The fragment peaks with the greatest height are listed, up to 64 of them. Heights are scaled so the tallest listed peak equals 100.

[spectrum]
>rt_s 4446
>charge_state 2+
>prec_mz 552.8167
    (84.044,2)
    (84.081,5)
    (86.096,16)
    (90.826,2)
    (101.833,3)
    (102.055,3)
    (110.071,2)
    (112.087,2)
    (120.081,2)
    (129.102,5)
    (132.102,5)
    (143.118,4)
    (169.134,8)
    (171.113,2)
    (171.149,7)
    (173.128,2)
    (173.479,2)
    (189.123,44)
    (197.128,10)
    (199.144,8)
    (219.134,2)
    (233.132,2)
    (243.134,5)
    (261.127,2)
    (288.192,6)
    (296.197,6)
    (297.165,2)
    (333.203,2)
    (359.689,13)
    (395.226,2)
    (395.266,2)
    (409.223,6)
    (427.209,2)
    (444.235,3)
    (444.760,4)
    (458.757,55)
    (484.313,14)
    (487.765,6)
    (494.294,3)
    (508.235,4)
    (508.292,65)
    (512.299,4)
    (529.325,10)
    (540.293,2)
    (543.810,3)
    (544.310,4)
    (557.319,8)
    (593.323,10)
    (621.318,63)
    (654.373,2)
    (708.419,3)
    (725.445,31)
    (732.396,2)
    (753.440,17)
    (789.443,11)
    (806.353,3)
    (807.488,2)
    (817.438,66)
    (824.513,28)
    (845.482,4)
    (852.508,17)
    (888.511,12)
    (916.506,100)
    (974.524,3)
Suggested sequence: RM[Oxidation]FGIPVVVA [99%]
PTMs: oxidation on M2; Monoisotopic mass: 1103.6161 Da; Mass error: +2.5 ppm; Share of listed intensity explained: 79%; Bonds covered: 6 of 9; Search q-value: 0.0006; Protein match: C-1-tetrahydrofolate synthase, cytoplasmic (MTHFD1, P11586); Taxon: Homo sapiens; Precursor neutral mass: 1103.619 Da; Order not shown by the fragments: R1-G4
Peaks accounted for:
y2+ 189.123
y3+ 288.192
y5+ 484.313
b4+ 508.235
b5+ 621.318
b6++ 359.689
b7+ 817.438
b7++ 409.223
b8+ 916.506
b8++ 458.757
b9++ 508.292
y2-H2O+ 171.113
b4-CH4SO+ 444.235
b5-CH4SO+ 557.319
b6-CH4SO+ 654.373
b7-CH4SO+ 753.440
b8-CH4SO+ 852.508
a5+ 593.323
a7+ 789.443
a8+ 888.511
prec-H2O++ 543.810
int. PV-CO 169.134
int. VV-CO 171.149
int. PV 197.128
int. VV 199.144
int. PVV 296.197
int. PVVV 395.266
imm(L/I) 86.096
imm(R-NH3) 112.087
imm(F) 120.081
prec-H2O++ isotope 544.310

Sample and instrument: Taxon: Homo sapiens. These are peptides measured without any protease digest. The peptide ions were fragmented by HCD; the mass spectrometer was Orbitrap Fusion.